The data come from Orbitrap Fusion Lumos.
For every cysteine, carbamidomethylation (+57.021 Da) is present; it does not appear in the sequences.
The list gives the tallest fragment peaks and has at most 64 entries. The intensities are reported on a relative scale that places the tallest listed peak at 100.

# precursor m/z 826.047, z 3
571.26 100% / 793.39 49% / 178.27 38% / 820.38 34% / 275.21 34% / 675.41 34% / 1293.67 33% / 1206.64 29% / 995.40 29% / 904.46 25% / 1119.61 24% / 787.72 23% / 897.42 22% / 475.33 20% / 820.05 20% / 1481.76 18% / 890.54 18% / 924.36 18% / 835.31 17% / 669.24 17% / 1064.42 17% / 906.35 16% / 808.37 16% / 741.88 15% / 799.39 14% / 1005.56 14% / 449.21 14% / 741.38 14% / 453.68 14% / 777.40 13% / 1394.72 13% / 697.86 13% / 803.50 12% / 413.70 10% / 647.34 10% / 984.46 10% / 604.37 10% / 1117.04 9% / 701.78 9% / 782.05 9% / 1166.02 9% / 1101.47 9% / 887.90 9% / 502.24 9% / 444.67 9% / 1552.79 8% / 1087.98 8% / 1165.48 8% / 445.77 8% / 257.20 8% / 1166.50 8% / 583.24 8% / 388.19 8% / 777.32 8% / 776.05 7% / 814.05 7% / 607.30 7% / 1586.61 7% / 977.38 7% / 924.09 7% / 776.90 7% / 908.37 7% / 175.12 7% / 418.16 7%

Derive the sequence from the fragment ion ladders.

The precursor sits at m/z 826.047 with charge 3+, so the neutral mass is 2475.119 Da.

y ions read from the C-terminal end; the starting point is water plus a proton (19.018):
y2 275.21: +256.19 = maybe K + K
y4 475.33: +200.12 = a mass that would fit L/I + S, or T + V
y5 604.37: +129.04 = E
y6 675.41: +71.04 = A
y7 803.50: +128.09 = K
y8 890.54: +87.04 = S
y9 1005.56: +115.02 = D
y10 1119.61: +114.05 = N
y11 1206.64: +87.03 = S
y12 1293.67: +87.03 = S
y13 1394.72: +101.05 = T
y14 1481.76: +87.04 = S
y15 1552.79: +71.03 = A
Spacing between the final y ion and MH+: 923.34 = an unassigned stretch

b ladder from the N-terminus, baseline proton = 1.007:
b 388.19: +387.18 = an unassigned stretch
b 502.24: +114.05 = N
b 669.24: +167.00 = S(+79.97)
b 924.36: +255.12 = an unassigned stretch
b 995.40: +71.04 = A
b 1586.61: +591.21 = an unassigned stretch

So far the sequence reads <387.18>NS[+79.9663]<255.12>ASTSSNDSKAE<200.12><256.19>, with masses in place of the unread parts.

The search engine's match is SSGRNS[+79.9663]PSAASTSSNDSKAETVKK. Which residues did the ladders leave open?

- SSGR: calculated 387.187, observed 387.18
- PSA: calculated 255.122, observed 255.12
- TV: calculated 200.116, observed 200.12
- KK: calculated 256.190, observed 256.19
Its calculated mass is 2475.124 Da, and the precursor gives 2475.119.

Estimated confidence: firm
Fragment ions: {"y2-H2O": 257.20, "y2": 275.21, "b4": 388.19, "b9-H3PO4²⁺": 413.70, "b8-H2O²⁺": 418.16, "y8²⁺": 445.77, "b10-H3PO4²⁺": 449.21, "b9-H2O²⁺": 453.68, "y4": 475.33, "b5": 502.24, "b6-H3PO4": 571.26, "b12-H2O²⁺": 583.24, "y5": 604.37, "y12²⁺": 647.34, "b6": 669.24, "y6": 675.41, "y13²⁺": 697.86, "y14²⁺": 741.38, "y14²⁺ isotope": 741.88, "y15²⁺": 776.90, "y15²⁺ isotope": 777.40, "precursor-H3PO4³⁺": 793.39, "y7": 803.50, "precursor-H2O³⁺": 820.05, "precursor-NH3³⁺": 820.38, "b8-H2O": 835.31, "b19-H3PO4²⁺": 887.90, "y8": 890.54, "b10-H3PO4": 897.42, "y18²⁺": 904.46, "b9-H2O": 906.35, "b9": 924.36, "b10-H2O": 977.38, "b11-H3PO4": 984.46, "b10": 995.40, "y9": 1005.56, "b11-H2O": 1064.42, "b22²⁺": 1101.47, "y10": 1119.61, "y11": 1206.64, "y12": 1293.67, "y13": 1394.72, "y14": 1481.76, "y15": 1552.79, "b16": 1586.61}